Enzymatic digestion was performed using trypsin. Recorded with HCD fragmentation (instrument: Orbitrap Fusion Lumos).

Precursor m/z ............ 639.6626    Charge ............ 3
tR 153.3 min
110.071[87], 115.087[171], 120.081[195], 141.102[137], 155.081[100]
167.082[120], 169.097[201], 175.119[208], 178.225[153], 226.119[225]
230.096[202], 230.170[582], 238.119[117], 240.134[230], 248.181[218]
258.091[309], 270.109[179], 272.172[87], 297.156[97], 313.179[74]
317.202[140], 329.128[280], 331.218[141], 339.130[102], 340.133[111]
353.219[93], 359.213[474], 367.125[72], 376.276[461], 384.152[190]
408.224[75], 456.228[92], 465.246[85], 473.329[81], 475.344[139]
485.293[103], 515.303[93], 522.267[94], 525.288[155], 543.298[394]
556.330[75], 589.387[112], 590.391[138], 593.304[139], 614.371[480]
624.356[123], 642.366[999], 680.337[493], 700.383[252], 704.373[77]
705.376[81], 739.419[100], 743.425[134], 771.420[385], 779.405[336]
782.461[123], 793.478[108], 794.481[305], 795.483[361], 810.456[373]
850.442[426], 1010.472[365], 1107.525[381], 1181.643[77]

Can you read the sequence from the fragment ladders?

The precursor appears at m/z 639.6626 with charge 3+; its neutral mass is 1915.966 Da.

The y ladder begins at 19.018 (water plus a proton) and is read from the C-terminus:
y1 175.119: +156.101 = R
y ion 522.267: +347.148 = a gap of unknown composition
y ion 593.304: +71.037 = A
y ion 680.337: +87.033 = S
y ion 779.405: +99.068 = V
y ion 850.442: +71.037 = A
y ion 1010.472: +160.030 = C(+57.02)
y ion 1107.525: +97.053 = P
The whole peptide (MH+) lies 809.45 above the last y ion, matching a gap of unknown composition

We read the b series from the N-terminus, starting from a proton (1.007):
b1 359.213: +358.206 = E with the terminal +229.16
b3 543.298: +184.085 = a gap that fits P + S (order open)
b4 642.366: +99.068 = V
b5 739.419: +97.053 = P
b6 810.456: +71.037 = A

Together the steps give [+229.1629]-E<184.085>VPAPC[+57.0215]AVSA<347.148>R, with each open stretch written as its mass.

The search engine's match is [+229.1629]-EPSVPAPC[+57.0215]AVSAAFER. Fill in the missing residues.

The gap of 184.085 is PS, calculated 184.085.
The gap of 347.148 is AFE, calculated 347.148.
The peptide's calculated mass is 1915.966 Da.

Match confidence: high
Marked peaks: immonium F (120.081); int. PA-CO (141.102); int. PA (169.097); y1 (175.119); y3^2 (226.119); int. PC[+57.0215]-CO (230.096); tag ion (230.170); int. PC[+57.0215] (258.091); y5^2 (297.156); int. APC[+57.0215] (329.128); a1 (331.218); b1 (359.213); a3 (515.303); y4 (522.267); b3-H2O (525.288); b3 (543.298); y5 (593.304); a4 (614.371); b4-H2O (624.356); b4 (642.366); y6 (680.337); b5 (739.419); y7 (779.405); a6 (782.461); b6 (810.456); y8 (850.442); y9 (1010.472); y10 (1107.525)